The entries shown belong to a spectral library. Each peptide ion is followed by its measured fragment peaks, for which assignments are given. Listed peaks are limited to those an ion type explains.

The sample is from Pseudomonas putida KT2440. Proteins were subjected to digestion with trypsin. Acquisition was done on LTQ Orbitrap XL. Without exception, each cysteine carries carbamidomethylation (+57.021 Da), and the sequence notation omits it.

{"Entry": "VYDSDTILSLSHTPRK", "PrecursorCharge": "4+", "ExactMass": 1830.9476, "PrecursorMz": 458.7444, "peakList": [[129.102,30,"y1-H2O"],[136.075,62,"imm. Y"],[173.129,28,"internal LS-CO"],[201.123,19,"internal LS"],[235.143,18,"a2"],[319.688,5,"y5^2"],[363.204,19,"y6^2"],[400.266,13,"y3"],[419.748,16,"y7^2"],[454.259,10,"y8-H2O^2"],[463.264,86,"y8^2"],[501.312,19,"y4"],[510.801,20,"y9-H2O^2"],[519.806,100,"y9^2"],[638.374,5,"y5"],[681.269,5,"b6"],[725.400,29,"y6"]]}
Probability: 0.99

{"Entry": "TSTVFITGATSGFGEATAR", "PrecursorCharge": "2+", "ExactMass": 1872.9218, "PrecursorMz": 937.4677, "peakList": [[272.124,27,"b3-H2O"],[290.135,5,"b3"],[371.191,23,"b4-H2O"],[389.203,6,"b4"],[418.239,5,"y4"],[518.261,10,"b5-H2O"],[536.273,5,"b5"],[604.300,9,"y6"],[808.395,12,"y8"],[895.422,17,"y9"],[996.472,32,"y10"],[1067.508,18,"y11"],[1124.532,62,"y12"],[1225.579,100,"y13"],[1338.667,34,"y14"],[1485.728,35,"y15"]]}
Probability: 0.99